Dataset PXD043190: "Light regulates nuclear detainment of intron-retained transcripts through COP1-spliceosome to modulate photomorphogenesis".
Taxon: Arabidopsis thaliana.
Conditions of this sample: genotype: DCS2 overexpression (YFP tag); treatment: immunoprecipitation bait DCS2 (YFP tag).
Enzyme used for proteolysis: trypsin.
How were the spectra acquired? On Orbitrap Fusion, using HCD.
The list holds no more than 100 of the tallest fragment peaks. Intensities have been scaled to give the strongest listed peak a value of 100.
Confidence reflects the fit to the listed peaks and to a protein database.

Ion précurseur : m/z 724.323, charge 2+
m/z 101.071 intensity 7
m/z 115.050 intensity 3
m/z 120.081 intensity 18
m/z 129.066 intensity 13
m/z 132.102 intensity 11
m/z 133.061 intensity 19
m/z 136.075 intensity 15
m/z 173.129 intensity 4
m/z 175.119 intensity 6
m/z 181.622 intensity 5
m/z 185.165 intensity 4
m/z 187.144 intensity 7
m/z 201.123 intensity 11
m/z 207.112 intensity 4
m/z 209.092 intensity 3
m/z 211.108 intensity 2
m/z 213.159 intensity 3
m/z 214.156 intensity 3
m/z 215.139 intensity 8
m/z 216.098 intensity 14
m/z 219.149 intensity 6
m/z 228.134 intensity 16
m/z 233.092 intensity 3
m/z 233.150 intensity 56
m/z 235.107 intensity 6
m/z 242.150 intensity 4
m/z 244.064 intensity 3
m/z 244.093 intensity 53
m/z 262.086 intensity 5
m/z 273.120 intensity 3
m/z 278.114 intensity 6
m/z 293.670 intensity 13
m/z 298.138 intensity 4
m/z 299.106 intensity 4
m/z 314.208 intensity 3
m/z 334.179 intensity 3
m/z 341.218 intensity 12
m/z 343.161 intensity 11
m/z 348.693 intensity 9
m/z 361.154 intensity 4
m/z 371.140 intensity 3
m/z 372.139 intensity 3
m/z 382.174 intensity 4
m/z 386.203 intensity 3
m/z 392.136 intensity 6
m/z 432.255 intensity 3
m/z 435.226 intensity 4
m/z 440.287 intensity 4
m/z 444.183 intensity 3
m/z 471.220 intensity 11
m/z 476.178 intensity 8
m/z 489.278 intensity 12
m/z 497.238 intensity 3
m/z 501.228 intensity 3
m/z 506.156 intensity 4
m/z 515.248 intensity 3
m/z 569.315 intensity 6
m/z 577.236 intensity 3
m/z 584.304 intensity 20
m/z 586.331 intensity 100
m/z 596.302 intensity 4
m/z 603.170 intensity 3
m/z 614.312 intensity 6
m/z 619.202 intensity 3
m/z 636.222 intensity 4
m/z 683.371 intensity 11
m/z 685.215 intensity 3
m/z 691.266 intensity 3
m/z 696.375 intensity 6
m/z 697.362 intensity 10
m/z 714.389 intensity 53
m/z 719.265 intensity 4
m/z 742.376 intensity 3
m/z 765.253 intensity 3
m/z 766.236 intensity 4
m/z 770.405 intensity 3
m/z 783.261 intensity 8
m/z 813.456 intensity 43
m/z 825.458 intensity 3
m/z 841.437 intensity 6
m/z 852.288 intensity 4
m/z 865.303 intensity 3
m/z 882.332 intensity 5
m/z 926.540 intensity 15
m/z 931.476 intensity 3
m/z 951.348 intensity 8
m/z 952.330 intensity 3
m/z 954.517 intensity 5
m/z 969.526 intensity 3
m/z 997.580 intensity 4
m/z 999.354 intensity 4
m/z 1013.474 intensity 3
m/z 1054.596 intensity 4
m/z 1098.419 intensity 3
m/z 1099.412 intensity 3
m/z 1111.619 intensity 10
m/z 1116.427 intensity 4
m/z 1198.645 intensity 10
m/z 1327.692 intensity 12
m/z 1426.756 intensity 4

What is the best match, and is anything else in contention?
YNDENM(+15.99)VSFVTL
Chance of being right: 99%
Other possibilities: none in contention

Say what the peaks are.
imm(F) 120.081, y1 132.102, imm(Y) 136.075, y2-H2O 215.139, y2 233.150, b2 278.114, y3-H2O 314.208, b5-NH3 619.202, b5 636.222, b6-CH4SO 719.265, b6-H2O 765.253, b6-NH3 766.236, b6 783.261, b7-NH3 865.303, b7 882.332, b8-H2O 951.348, b8-NH3 952.330, b9-H2O 1098.419, b9-NH3 1099.412, b9 1116.427

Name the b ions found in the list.
b2, b5, b6, b7 and b9.

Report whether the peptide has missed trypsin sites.
Missed sites: 0.

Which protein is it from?
Probable elongation factor 1-gamma 1 (At1g09640, O04487), residues 308 to 319 (shared; other genes: 4).

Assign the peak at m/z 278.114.
m/z 278.114 is b2: the first 2 residues (YN), charge 1+.